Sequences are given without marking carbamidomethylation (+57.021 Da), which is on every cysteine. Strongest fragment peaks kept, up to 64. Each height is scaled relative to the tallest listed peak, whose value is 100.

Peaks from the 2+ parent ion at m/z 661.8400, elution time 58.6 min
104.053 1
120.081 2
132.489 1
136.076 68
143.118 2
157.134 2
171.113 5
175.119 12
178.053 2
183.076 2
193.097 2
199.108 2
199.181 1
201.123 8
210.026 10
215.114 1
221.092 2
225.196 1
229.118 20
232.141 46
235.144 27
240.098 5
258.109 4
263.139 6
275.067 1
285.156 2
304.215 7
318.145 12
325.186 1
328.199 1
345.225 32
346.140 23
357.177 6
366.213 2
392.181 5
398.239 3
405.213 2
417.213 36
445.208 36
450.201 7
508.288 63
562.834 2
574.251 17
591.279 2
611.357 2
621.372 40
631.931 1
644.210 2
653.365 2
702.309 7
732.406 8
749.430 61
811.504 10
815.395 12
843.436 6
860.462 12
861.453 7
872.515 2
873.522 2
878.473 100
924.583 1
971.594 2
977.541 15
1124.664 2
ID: (pyro)-QAYVEQLYLGR
Posterior probability: 99%
Close rivals: none close
Molecular formula: C61H91N15O18
Precursor mass error: -0.9 ppm
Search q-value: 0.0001
Protein match: Chaperone protein ClpB 1 (clpB1, P74459)
Position in protein: 77-87
Organism: Synechocystis sp.
Measured neutral mass: 1321.665 Da
Residues the ladder does not order: Q1-A2
Peaks accounted for:
878.47  y7
136.08  immonium Y
508.29  y4
749.43  y6
232.14  y2
621.37  y5
417.21  a4
445.21  b4
345.23  y3
235.14  int(YV-CO)
346.14  b3
229.12  int(VE)
574.25  b5
977.54  y8
175.12  y1
815.40  b7
318.15  a3
860.46  y7-H2O
201.12  int(VE-CO)
732.41  y6-NH3
861.45  y7-NH3
702.31  b6
357.18  int(VEQ)
263.14  int(YV)
392.18  int(YVE)
240.10  int(EQ-H2O)
171.11  int(LG)
258.11  int(EQ)
405.21  int(QLY)
183.08  b2
143.12  int(LG-CO)
328.20  y3-NH3
215.11  y2-NH3

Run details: Origin (species): Synechocystis sp. PCC 6803 substr. GT-I. Experimental condition: strain: PCC 6803 substrain GT-I; material: cells; medium: BG-11; setting: turbidostat photobioreactor, artificial day-night light regime, 7% CO2. Digestion of the proteins employed trypsin. Instrument and fragmentation method: Q Exactive HF, HCD.